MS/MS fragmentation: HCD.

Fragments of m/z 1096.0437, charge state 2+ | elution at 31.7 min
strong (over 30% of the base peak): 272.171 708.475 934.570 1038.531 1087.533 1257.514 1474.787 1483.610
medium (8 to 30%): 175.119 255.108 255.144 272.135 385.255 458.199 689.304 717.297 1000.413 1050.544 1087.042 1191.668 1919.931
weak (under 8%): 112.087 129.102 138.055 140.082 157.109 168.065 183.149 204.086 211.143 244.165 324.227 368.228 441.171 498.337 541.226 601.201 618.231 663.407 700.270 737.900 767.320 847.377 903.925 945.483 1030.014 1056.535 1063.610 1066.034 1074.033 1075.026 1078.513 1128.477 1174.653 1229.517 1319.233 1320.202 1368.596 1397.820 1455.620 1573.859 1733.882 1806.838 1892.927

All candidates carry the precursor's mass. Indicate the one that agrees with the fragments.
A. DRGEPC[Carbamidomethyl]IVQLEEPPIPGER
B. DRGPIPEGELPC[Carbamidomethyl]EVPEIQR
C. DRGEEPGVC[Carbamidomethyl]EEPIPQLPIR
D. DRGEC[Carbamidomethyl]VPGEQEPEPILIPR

Choose D, DRGEC[Carbamidomethyl]VPGEQEPEPILIPR.

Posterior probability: 99%
Identified fragments: y(18)^2 1038.531; y(6) 708.475; precursor-NH3^2 1087.533; y(8) 934.570; b(11) 1257.514; y(2) 272.171; y(13) 1474.787; b(13) 1483.610; b(6) 717.297; y(2)-NH3 255.144; b(9) 1000.413; b(17) 1919.931; b(4) 458.199; precursor-H2O^2 1087.042; b(2) 272.135; y(10) 1191.668; y(1) 175.119; b(2)-NH3 255.108; a(6) 689.304; y(3) 385.255; b(6)-NH3 700.270; y(13)^2 737.900; y(15) 1733.882; b(5) 618.231; a(11) 1229.517; y(4) 498.337; y(18)-NH3^2 1030.014; int(PI) 211.143; int(PIL) 324.227; int(PGEQE) 541.226; b(16) 1806.838; b(10) 1128.477; y(1)-H2O 157.109; a(13) 1455.620; y(9) 1063.610; b(5)-NH3 601.201; y(14) 1573.859; y(10)-NH3 1174.653; b(15)^2 847.377; b(16)^2 903.925; y(3)-NH3 368.228; int(PI-CO) 183.149; int(PEPILI) 663.407; imm R-NH3 112.087; b(4)-NH3 441.171